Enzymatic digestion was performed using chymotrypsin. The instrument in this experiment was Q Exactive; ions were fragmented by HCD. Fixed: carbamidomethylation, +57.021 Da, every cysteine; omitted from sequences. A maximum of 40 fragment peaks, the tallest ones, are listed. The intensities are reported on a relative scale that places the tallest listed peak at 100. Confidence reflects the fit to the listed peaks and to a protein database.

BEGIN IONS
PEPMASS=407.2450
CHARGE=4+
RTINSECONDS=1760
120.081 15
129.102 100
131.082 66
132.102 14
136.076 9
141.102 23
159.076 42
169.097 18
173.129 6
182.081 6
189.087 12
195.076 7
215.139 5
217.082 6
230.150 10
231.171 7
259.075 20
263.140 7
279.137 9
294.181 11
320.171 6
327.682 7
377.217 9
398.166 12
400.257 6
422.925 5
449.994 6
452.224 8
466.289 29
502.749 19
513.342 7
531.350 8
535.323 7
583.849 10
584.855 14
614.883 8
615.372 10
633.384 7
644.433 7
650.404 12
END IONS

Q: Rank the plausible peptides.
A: SAAPAGGDKKVIATKVL
Confidence: firm, 99%

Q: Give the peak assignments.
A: a2 = 131.082 | y1 = 132.102 | b2 = 159.076 | y2 = 231.171 | int(PAGGD) = 398.166 | int(ATKV) = 400.257 | y14+++ = 466.289 | y5-H2O = 513.342 | y5 = 531.350 | y12++ = 614.883 | y6 = 644.433 | y13++ = 650.404